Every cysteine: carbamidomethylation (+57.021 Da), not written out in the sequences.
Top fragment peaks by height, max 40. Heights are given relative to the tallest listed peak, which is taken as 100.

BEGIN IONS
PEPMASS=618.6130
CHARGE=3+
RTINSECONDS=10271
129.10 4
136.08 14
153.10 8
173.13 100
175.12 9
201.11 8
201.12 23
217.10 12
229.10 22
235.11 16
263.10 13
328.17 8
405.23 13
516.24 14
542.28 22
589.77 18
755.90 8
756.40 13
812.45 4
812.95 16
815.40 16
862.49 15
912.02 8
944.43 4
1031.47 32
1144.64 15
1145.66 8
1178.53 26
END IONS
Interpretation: FDQGEVFSESWHMVR
Conf.: confident, 99%
Modified residues: none
Chemical formula: C83H116N22O25S
Matched intensity: 39%
Bond coverage: 8 of 14
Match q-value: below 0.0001
Source protein: Tim44-like domain-containing protein (PP_5353, Q88C30)
Residues: 253-267
Species: Pseudomonas putida
Precursor neutral mass: 1852.817 Da
Assignments: y1 at 175.12, a2 at 235.11, b2 at 263.10, y3 at 405.23, y8++ at 516.24, y4 at 542.28, y9++ at 589.77, y6 at 815.40, y7 at 944.43, y8 at 1031.47, y9 at 1178.53

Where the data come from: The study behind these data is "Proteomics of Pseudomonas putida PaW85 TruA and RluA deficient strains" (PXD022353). Sample from Pseudomonas putida KT2440. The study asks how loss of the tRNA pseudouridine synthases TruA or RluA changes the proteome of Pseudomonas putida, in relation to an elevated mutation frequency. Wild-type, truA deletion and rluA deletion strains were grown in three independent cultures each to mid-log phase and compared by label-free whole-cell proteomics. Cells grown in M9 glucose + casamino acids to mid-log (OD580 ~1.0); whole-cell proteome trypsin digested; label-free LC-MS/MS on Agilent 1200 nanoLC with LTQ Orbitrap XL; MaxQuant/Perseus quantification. Recorded for this sample: strain: PaW85 (KT2440 isogenic); material: whole cells; genotype: truA deletion; medium: M9 glucose + casamino acids; time: mid-log phase. Digestion: trypsin. Instrument of acquisition: LTQ Orbitrap XL.